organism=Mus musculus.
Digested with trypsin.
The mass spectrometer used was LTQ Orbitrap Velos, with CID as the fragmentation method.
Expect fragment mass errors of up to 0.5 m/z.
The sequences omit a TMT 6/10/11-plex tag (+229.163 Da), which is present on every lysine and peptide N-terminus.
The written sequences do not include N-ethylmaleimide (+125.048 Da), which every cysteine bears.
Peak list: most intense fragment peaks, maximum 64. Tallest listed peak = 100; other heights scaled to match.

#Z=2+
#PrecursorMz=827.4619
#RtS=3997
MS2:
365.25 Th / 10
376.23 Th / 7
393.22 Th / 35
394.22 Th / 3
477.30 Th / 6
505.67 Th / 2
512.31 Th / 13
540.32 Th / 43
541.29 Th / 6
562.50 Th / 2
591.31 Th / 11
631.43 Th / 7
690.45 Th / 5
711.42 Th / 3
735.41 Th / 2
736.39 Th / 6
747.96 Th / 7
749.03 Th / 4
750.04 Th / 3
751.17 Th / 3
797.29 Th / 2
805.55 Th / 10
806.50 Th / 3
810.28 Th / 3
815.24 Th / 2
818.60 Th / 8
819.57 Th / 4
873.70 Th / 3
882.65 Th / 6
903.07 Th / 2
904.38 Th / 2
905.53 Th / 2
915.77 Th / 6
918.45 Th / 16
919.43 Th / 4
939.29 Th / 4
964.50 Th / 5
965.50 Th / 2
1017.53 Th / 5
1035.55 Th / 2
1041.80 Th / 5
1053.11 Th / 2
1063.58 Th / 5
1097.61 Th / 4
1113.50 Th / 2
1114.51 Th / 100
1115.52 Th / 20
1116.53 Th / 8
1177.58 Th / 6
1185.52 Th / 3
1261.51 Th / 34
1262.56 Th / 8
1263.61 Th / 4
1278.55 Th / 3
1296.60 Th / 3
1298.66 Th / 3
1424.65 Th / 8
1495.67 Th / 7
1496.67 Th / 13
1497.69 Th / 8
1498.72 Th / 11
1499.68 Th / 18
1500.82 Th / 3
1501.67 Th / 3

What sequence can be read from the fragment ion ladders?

Since the precursor at m/z 827.4619 has charge 2+, its neutral mass is 1652.909 Da.

y series | from C-terminus | start H2O + H+ (19.018):
y1 376.23: +357.21 = K(+229.16)
y2 477.30: +101.07 = T
y3 591.31: +114.01 = N
y4 690.45: +99.14 = V
y5 918.45: +228.00 = C(+125.05)
y6 1017.53: +99.08 = V
y7 1114.51: +96.98 = P
y8 1261.51: +147.00 = F
Spacing between the final y ion and MH+: 392.41 = Y with the terminal +229.16

b ions: N-terminus first, starting mass one proton (1.007):
b1 393.22: +392.21 = Y with the terminal +229.16
b2 540.32: +147.10 = F
b4 736.39: +196.07 = possibly P + V
b5 964.50: +228.11 = C(+125.05)
b6 1063.58: +99.08 = V
b7 1177.58: +114.00 = N
b8 1278.55: +100.97 = T
Between the last b ion and the whole peptide (MH+ - H2O): 357.36 = K(+229.16)

Peptide match YFPVCVNTK; calc. mass 1652.900 Da.

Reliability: 0.99
Matched peaks: y1 (376.23), y2 (477.30), y3 (591.31), y4 (690.45), y5 (918.45), y6 (1017.53), y7 (1114.51), y8 (1261.51), y8(2+) (631.43), b1 (393.22), b2 (540.32), b4 (736.39), b5 (964.50), b6 (1063.58), b7 (1177.58), b8 (1278.55), y7-NH3 (1097.61), a1 (365.25), a2 (512.31), p-H2O(2+) (818.60), b1+i (394.22), b2+i (541.29), y5+i (919.43), b5+i (965.50), y7+i (1115.52), y8+i (1262.56)